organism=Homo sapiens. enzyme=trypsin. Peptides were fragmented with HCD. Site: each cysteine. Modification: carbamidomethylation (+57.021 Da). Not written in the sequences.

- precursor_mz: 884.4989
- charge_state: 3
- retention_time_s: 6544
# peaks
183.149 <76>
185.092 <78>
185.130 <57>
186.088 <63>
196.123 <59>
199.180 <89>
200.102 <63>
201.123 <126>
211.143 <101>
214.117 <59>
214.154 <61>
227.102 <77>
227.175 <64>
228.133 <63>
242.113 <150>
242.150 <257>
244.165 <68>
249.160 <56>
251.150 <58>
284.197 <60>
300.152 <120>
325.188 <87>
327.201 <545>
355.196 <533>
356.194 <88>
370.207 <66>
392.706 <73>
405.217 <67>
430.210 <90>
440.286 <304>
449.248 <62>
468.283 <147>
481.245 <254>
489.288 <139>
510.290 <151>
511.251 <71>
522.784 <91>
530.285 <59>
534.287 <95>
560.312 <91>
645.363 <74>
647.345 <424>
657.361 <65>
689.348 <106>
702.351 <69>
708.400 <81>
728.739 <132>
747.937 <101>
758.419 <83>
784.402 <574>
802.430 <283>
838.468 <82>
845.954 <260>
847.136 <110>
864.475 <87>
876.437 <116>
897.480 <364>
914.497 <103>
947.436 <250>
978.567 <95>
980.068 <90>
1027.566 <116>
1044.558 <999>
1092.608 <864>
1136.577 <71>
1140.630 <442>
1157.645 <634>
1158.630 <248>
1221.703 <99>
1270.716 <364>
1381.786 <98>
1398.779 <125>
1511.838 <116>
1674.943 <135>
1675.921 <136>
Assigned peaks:
- y5, 560.312
- y6 +S, 647.345
- y7 +H, 784.402
- y7^2, 392.706
- y8 +L, 897.480
- y8^2, 449.248
- y9 +F, 1044.558
- y9^2, 522.784
- y10 +I, 1157.645
- y11 +I, 1270.716
- y12 +Q, 1398.779
- y14 +YL, 1674.943
- b5, 510.290
- b9^2, 489.288
- b10 +Y, 1140.630
- b12 +LQ, 1381.786
- b13^2 +I, 747.937
- internal-PSG, 242.113
- internal-PSGL, 355.196
- internal-PELK, 468.283
- internal-ELKY, 534.287
Possible peptides:
* (+42.01)-IPSGLPELKYLQIIFLHSNSIAR (confidence 50%)
* IPSGLPELK(+42.01)YLQIIFLHSNSIAR (confidence 45%)
Protein match: Asporin (ASPN, Q9BXN1)
Protein positions: 304-326
Organism: Homo sapiens
Observed mass: 2650.475 Da